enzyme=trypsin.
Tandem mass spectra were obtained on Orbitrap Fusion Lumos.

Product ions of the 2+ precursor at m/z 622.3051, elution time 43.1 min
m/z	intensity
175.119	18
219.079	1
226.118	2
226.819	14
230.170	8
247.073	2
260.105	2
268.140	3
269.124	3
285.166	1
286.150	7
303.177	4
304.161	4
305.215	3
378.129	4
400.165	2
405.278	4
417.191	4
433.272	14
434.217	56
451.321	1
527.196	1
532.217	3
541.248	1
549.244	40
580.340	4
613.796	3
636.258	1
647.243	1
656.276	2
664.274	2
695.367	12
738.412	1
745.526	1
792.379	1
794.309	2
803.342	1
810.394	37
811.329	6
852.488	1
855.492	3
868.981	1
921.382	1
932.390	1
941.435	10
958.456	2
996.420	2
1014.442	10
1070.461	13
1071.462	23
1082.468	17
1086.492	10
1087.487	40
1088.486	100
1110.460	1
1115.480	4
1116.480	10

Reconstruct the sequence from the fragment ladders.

The neutral mass calculated from the precursor m/z 622.3051 and charge 2+ is 1242.596 Da.

Beginning at water plus a proton (19.018), read the y ions from the C-terminus:
y1 175.119: +156.101 = R
y2 303.177: +128.058 = Q
y3 434.217: +131.040 = M
y4 549.244: +115.027 = D
y5 664.274: +115.030 = D
From the last y ion up to MH+: 579.33 = a mass that would fit F + Q, after taking off the terminal +304.21

b ladder, read from the N-terminal end, beginning with a proton (1.007):
b1 433.272: +432.265 = Q with the terminal +304.21
b2 580.340: +147.068 = F
b3 695.367: +115.027 = D
b4 810.394: +115.027 = D
b5 941.435: +131.041 = M
From the end of the b ladder to the whole peptide (MH+, less water): 284.16 = a mass that would fit Q + R

[+304.2071]-QFDDMQR is the matched peptide, and its calculated mass is 1242.599 Da.

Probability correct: 0.99
Peak identities:
* 175.119 = y(1)
* 219.079 = int DM-CO
* 247.073 = int DM
* 260.105 = int MQ
* 285.166 = y(2)-H2O
* 286.150 = y(2)-NH3
* 303.177 = y(2)
* 305.215 = cleaved tag
* 378.129 = int FDD
* 405.278 = a(1)
* 417.191 = y(3)-NH3
* 433.272 = b(1)
* 434.217 = y(3)
* 532.217 = y(4)-NH3
* 549.244 = y(4)
* 580.340 = b(2)
* 613.796 = parent-NH3++
* 647.243 = y(5)-NH3
* 664.274 = y(5)
* 695.367 = b(3)
* 792.379 = b(4)-H2O
* 794.309 = y(6)-NH3
* 810.394 = b(4)
* 941.435 = b(5)